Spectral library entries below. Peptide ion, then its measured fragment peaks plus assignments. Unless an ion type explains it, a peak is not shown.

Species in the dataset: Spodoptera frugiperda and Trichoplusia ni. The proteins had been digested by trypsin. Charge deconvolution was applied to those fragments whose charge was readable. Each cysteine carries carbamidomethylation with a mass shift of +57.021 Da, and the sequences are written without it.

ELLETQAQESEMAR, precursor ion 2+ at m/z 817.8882
<175.119, 24> = y1
<199.180, 6> = internal LL-CO
<200.103, 3> = internal QA
<212.103, 5> = internal TQ-H2O
<213.087, 10> = internal ET-H2O
<215.139, 70> = a2
<225.122, 13> = b2-H2O
<227.175, 7> = internal LL
<230.114, 13> = internal TQ
<231.097, 5> = internal ET
<243.134, 100> = b2
<246.156, 10> = y2
<301.151, 3> = internal TQA
<326.171, 9> = internal LET-H2O
<338.207, 20> = b3-H2O
<344.181, 9> = internal LET
<356.218, 16> = b3
<377.196, 17> = y3
<467.249, 5> = b4-H2O
<485.255, 3> = b4
<506.237, 7> = y4
<568.296, 5> = b5-H2O
<593.270, 29> = y5
<704.301, 3> = y6-H2O
<722.314, 26> = y6
<832.362, 4> = y7-H2O
<833.347, 11> = y7-NH3
<850.371, 42> = y7
<921.409, 77> = y8
<1032.444, 19> = y9-NH3
<1049.467, 39> = y9
<1132.496, 5> = y10-H2O
<1150.515, 75> = y10
<1261.543, 12> = y11-H2O
<1279.557, 48> = y11
<1392.647, 17> = y12
Certainty: high, 99%

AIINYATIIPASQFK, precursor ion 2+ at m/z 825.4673
<120.081, 4> = F immonium
<129.102, 4> = y1-H2O
<136.076, 6> = Y immonium
<147.113, 4> = y1
<157.134, 30> = a2
<169.097, 5> = internal PA
<185.129, 33> = b2
<200.139, 4> = internal IN-CO
<211.144, 3> = internal IP
<216.098, 4> = internal SQ
<228.134, 21> = internal IN
<250.118, 10> = internal NY-CO
<256.129, 4> = internal PAS
<278.114, 12> = internal NY
<294.182, 8> = y2
<298.212, 8> = b3
<349.151, 15> = internal NYA
<384.188, 12> = internal PASQ
<391.197, 9> = internal INY
<405.214, 4> = y3-NH3
<412.257, 5> = b4
<422.241, 4> = y3
<462.235, 6> = internal INYA
<509.272, 14> = y4
<531.253, 8> = internal PASQF
<575.319, 5> = b5
<580.307, 4> = y5
<659.346, 10> = y6-H2O
<677.361, 100> = y6
<729.390, 4> = b7-H2O
<790.445, 27> = y7
<903.530, 8> = y8
<1004.577, 17> = y9
<1075.616, 18> = y10
Certainty: high, 99%

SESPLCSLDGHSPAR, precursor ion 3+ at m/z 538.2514
<110.072, 18> = H immonium
<133.043, 13> = C(cam) immonium
<175.119, 37> = y1
<189.087, 100> = a2
<199.071, 9> = b2-H2O
<217.082, 94> = b2
<280.166, 22> = internal SPL-H2O
<298.176, 9> = internal SPL
<304.114, 11> = b3
<343.209, 35> = y3
<371.175, 13> = internal PLC
<430.243, 41> = y4
<458.208, 7> = internal SPLC
<567.300, 16> = y5
<571.287, 10> = internal PLCSL
<606.309, 11> = y6-H2O
<624.322, 71> = y6
<739.349, 44> = y7
<852.430, 30> = y8
<921.456, 7> = y9-H2O
<939.463, 65> = y9
<1081.478, 36> = y10-H2O
<1099.495, 100> = y10
<1194.563, 7> = y11-H2O
<1212.580, 40> = y11
<1291.618, 7> = y12-H2O
<1309.632, 46> = y12
<1396.662, 11> = y13
Certainty: high, 99%

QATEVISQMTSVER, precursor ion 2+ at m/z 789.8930
<155.082, 19> = internal AT-H2O
<172.108, 24> = a2
<173.092, 4> = internal AT
<175.119, 29> = y1
<182.093, 22> = b2-H2O
<183.077, 11> = b2-NH3
<200.103, 25> = b2
<201.124, 3> = internal IS
<203.102, 3> = internal TE-CO
<213.087, 11> = internal TE-H2O
<216.098, 4> = internal SQ
<229.118, 4> = internal EV
<231.098, 25> = internal TE
<283.140, 12> = b3-H2O
<284.124, 21> = b3-NH3
<301.151, 8> = b3
<302.134, 3> = internal ATE
<304.161, 7> = y2
<312.155, 3> = internal TEV-H2O
<330.166, 14> = internal TEV
<401.202, 5> = internal ATEV
<403.232, 4> = y3
<412.183, 19> = b4-H2O
<413.167, 26> = b4-NH3
<430.193, 10> = b4
<490.262, 10> = y4
<501.267, 3> = a5
<511.251, 12> = b5-H2O
<512.237, 11> = b5-NH3
<529.262, 6> = b5
<591.310, 15> = y5
<624.331, 6> = b6-H2O
<722.350, 20> = y6
<833.384, 5> = y7-NH3
<850.408, 19> = y7
<920.420, 5> = y8-NH3
<937.440, 100> = y8
<1032.511, 7> = y9-H2O
<1050.524, 86> = y9
<1149.594, 34> = y10
<1278.636, 18> = y11
<1379.684, 32> = y12
Certainty: high, 99%

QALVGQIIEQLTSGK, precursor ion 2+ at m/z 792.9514
<129.103, 20> = y1-H2O
<130.087, 9> = y1-NH3
<147.113, 17> = y1
<172.108, 30> = a2
<182.093, 31> = b2-H2O
<183.076, 11> = b2-NH3
<185.129, 6> = internal AL
<185.165, 18> = internal LV-CO
<186.087, 17> = internal GQ
<200.103, 62> = b2
<204.134, 14> = y2
<213.160, 7> = internal LV
<242.151, 6> = internal QI
<258.110, 7> = internal EQ
<285.156, 14> = internal VGQ
<285.193, 5> = a3
<291.167, 29> = y3
<295.177, 30> = b3-H2O
<296.160, 31> = b3-NH3
<299.172, 16> = internal GQI
<313.187, 100> = b3
<371.193, 11> = internal IEQ
<392.214, 33> = y4
<394.246, 9> = b4-H2O
<395.230, 18> = b4-NH3
<398.241, 5> = internal LVGQ
<412.258, 10> = b4
<452.252, 7> = b5-NH3
<469.277, 5> = b5
<484.275, 6> = internal QIIE
<505.300, 22> = y5
<579.323, 7> = b6-H2O
<580.315, 6> = b6-NH3
<616.333, 9> = y6-NH3
<633.356, 19> = y6
<692.408, 5> = b7-H2O
<693.397, 5> = y13++
<744.391, 6> = y7-H2O
<762.400, 35> = y7
<875.485, 44> = y8
<988.565, 26> = y9
<1062.595, 7> = b10-H2O
<1099.610, 7> = y10-NH3
<1116.625, 5> = y10
<1173.650, 64> = y11
<1272.721, 28> = y12
Certainty: high, 99%